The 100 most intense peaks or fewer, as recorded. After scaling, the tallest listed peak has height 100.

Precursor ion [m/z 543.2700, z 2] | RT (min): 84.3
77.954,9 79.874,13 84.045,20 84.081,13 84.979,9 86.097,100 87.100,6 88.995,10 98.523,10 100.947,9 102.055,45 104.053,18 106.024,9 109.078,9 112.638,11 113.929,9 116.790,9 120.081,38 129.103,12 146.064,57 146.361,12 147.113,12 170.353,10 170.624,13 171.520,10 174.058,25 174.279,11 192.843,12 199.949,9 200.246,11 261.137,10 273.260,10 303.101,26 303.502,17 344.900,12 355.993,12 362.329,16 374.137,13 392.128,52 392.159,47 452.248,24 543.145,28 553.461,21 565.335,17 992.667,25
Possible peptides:
- (ac)-MEAFLTGFK (99%)
Modifications: acetylation on the N-terminus | Calculated mass: 1084.5263 Da | Mass error: -0.8 ppm | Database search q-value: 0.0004 | Precursor neutral mass: 1084.525 Da | Stretches of unproven order: T6-F8
Assigned peaks:
- imm. E-H2O, 84.045
- imm. K-NH3, 84.081
- imm. L/I, 86.097
- imm. L/I M+1, 87.100
- imm. E, 102.055
- imm. M, 104.053
- imm. F, 120.081
- y_1-H2O, 129.103
- a_1, 146.064
- y_1, 147.113
- b_1, 174.058
- b_2, 303.101
- b_3, 374.137
- y_4, 452.248
- y_5, 565.335

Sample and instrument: The sample is from Schistosoma mansoni. Recorded for this sample: material: esophageal fragment; time: adult, 45 days after mouse infection. Digestion: trypsin.